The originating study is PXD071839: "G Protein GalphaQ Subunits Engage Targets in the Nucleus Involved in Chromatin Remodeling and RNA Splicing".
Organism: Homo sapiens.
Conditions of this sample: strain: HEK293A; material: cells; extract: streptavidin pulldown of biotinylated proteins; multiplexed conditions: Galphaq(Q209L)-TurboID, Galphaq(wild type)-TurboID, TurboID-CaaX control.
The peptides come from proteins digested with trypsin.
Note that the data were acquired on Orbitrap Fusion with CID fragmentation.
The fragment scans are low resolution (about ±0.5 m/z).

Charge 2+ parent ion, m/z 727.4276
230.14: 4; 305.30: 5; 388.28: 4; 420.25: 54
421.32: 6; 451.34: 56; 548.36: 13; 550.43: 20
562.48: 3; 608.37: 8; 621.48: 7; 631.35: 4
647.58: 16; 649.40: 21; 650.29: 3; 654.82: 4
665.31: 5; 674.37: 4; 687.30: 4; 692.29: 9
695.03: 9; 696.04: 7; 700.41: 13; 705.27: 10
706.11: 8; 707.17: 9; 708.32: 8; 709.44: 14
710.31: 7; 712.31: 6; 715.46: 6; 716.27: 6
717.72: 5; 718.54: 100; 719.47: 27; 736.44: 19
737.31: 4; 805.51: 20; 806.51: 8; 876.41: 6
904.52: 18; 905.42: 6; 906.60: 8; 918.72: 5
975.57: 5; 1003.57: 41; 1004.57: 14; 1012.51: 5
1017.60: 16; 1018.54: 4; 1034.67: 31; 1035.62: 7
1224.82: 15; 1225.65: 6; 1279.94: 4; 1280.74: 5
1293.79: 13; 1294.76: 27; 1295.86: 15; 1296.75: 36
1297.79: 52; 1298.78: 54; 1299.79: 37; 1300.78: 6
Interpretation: [TMTpro]-DQTSPAVK[TMTpro], firm
Formula: C51[13C]14H110N12[15N]4O20; Theoretical neutral mass: 1452.8433 Da; Precursor error: -1.9 ppm; Explained intensity: 39%; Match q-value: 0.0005; Organism: Homo sapiens; Observed mass: 1452.841 Da
Peaks accounted for: 420.25 [b1+], 421.32 [b1+ M+1], 451.34 [y1+], 548.36 [b2+], 550.43 [y2+], 631.35 [b3-H2O+], 649.40 [b3+], 650.29 [b3+ M+1], 736.44 [b4+], 737.31 [b4+ M+1], 805.51 [y5+], 806.51 [y5+ M+1], 904.52 [b6+], 905.42 [b6+ M+1], 906.60 [y6+], 975.57 [a7+], 1003.57 [b7+], 1004.57 [b7+ M+1], 1017.60 [y7-NH3+], 1018.54 [y7-NH3+ M+1], 1034.67 [y7+], 1035.62 [y7+ M+1]